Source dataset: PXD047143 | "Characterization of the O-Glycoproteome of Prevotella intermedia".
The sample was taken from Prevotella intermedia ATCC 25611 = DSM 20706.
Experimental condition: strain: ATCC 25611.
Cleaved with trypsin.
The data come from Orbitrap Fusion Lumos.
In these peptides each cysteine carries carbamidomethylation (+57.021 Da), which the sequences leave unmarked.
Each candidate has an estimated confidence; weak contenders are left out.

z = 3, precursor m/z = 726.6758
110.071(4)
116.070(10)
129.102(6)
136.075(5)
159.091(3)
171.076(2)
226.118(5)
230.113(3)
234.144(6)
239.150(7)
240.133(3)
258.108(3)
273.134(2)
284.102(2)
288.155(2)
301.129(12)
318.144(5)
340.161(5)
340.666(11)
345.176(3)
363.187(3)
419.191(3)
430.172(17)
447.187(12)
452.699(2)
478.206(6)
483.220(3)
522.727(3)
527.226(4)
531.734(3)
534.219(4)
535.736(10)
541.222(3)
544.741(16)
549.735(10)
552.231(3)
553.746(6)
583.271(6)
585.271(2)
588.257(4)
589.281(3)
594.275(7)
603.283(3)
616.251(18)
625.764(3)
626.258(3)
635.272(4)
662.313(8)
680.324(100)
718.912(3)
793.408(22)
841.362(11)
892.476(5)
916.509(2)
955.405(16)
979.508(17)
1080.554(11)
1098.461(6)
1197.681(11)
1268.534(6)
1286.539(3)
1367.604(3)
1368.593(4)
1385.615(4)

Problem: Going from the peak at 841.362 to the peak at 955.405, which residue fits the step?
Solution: A gap of 114.043 fits asparagine (N), residue mass 114.043.

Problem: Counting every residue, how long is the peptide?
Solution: Number of residues: 18.

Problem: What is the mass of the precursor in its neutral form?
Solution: 2177.006 Da. Working: subtract the proton mass 1.00728 from the m/z, then multiply by 3.

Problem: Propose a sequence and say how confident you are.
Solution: YHEWPQNETSLIPGYESK
Confidence: 99%

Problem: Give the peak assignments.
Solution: 110.071 [immonium H]; 129.102 [y1-18]; 136.075 [immonium Y]; 159.091 [immonium W]; 226.118 [internal PQ]; 234.144 [y2]; 273.134 [a2]; 301.129 [b2]; 318.144 [internal PGY]; 340.161 [internal PQN]; 340.666 [y6^2]; 345.176 [y3-18]; 363.187 [y3]; 430.172 [b3]; 447.187 [internal PGYE]; 478.206 [b7^2]; 534.219 [b8-17^2]; 583.271 [y5]; 588.257 [a4]; 616.251 [b4]; 662.313 [y6-18]; 680.324 [y6]; 793.408 [y7]; 841.362 [b6]; 955.405 [b7]; 1367.604 [b11-18]; 1368.593 [b11-17]; 1385.615 [b11]

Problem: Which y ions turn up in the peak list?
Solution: y2, y3, y5, y6 and y7.